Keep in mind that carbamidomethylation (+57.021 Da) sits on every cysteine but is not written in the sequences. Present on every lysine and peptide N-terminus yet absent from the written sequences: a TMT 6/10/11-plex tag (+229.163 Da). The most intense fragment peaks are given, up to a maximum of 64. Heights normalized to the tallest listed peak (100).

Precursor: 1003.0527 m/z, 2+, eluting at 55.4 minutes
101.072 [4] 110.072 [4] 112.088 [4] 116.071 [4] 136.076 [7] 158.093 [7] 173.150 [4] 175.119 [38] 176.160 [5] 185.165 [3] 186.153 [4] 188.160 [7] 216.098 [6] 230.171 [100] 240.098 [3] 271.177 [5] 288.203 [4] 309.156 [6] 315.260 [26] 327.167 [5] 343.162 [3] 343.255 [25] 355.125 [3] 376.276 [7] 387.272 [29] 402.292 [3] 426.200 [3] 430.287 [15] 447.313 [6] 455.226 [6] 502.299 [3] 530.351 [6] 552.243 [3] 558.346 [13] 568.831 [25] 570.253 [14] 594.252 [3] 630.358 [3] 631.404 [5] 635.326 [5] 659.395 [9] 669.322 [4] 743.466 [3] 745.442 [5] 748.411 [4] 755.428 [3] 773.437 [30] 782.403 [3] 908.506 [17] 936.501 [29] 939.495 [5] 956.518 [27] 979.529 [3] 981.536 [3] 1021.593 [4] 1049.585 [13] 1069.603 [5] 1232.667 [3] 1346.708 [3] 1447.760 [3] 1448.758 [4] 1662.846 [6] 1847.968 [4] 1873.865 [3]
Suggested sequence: ISQTNYIPTQQDVLR (confident)
Mods: only the fixed ones
Elemental formula: C85[13C]4H146N23[15N]O28
Calculated monoisotopic mass: 2004.0843 Da
Explained intensity: 82%
Protein: Guanine nucleotide-binding protein G(i) subunit alpha-3 (Gnai3, Q9DC51)
Organism: Mus musculus
Precursor neutral mass: 2004.091 Da
Order not shown by the fragments: P8-Q10
Fragment annotation: 101.072 imm(Q), 112.088 imm(R-NH3), 136.076 imm(Y), 158.093 y1-NH3, 175.119 y1, 216.098 int. SQ, 230.171 cleaved tag, 271.177 y2-NH3, 288.203 y2, 309.156 int. PTQ-H2O, 315.260 a1, 327.167 int. PTQ, 343.162 int. QDV, 343.255 b1, 387.272 y3, 402.292 a2, 430.287 b2, 455.226 int. PTQQ, 502.299 y4, 530.351 a3, 558.346 b3, 570.253 int. PTQQD, 630.358 y5, 659.395 b4, 669.322 int. PTQQDV, 745.442 a5, 755.428 b5-H2O, 773.437 b5, 908.506 a6, 936.501 b6, 939.495 y8-NH3, 956.518 y8, 1021.593 a7, 1049.585 b7, 1069.603 y9, 1232.667 y10, 1346.708 y11, 1447.760 y12, 1448.758 y12+i, 1662.846 y14

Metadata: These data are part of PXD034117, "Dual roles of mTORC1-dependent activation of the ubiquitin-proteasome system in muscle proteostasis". Species sampled: Mus musculus. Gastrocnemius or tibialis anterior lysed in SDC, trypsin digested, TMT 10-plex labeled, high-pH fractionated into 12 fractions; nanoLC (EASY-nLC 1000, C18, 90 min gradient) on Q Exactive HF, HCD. Sample conditions: material: skeletal muscle. Peptides were generated by digestion with trypsin. What were the spectra measured on? Q Exactive HF.